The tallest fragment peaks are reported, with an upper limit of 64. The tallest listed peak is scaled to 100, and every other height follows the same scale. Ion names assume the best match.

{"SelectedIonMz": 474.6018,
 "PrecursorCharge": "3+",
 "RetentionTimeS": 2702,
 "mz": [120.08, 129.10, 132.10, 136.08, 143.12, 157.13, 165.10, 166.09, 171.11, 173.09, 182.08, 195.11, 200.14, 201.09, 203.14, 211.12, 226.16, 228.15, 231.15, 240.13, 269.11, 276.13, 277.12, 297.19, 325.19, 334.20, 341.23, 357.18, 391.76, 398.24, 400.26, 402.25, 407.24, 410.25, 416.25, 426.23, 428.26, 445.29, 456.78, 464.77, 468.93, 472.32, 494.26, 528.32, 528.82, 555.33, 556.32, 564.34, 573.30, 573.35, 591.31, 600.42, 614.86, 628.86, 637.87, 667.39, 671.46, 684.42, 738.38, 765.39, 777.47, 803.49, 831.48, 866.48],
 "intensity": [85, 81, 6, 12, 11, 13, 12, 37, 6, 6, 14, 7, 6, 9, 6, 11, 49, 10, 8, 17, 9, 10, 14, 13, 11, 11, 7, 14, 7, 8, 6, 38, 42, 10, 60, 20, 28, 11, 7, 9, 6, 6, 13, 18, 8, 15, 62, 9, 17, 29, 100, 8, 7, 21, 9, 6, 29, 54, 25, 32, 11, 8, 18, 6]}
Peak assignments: y1 +F (166.09), y4 +KAE (494.26), y5 +P (591.31), y6 +F (738.38), y7 +K (866.48), b2 +AR (228.15), b3 +L (341.23), b4 +S (428.26), b5 +Q (556.32), b6 +K (684.42), b7 +F (831.48), b7++ (416.25), b8++ +P (464.77), b9++ +K (528.82), b10++ +A (564.34), b11++ +E (628.86), y2-H2O (277.12), y5-H2O (573.30), b2-NH3 (211.12), b4-H2O (410.25), b6-NH3 (667.39), b6-NH3++ (334.20), b7-H2O++ (407.24), b10-H2O++ (555.33), a4 (400.26), a5 (528.32), a7 (803.49), prec-NH3+++ (468.93), internal-AE-CO (173.09), internal-KA (200.14), internal-AE (201.09), internal-PK (226.16), internal-PKA (297.19), internal-PKAE (426.23), imm F (120.08)
Likeliest peptide: ARLSQKFPKAEF, 99%
Mods: none
Chemical formula: C66H104N18O17
Monoisotopic mass: 1420.7827 Da
Share of listed intensity explained: 65%
Backbone bonds with an ion: 10 of 11
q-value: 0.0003
Stretches of unproven order: A1-R2

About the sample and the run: In terms of species, the sample is from Homo sapiens. Conditions of this sample: extract: HLA-I bound peptides (immunoprecipitation). No protease was added before measurement. Precursors were fragmented using HCD; instrument: Orbitrap Fusion Lumos.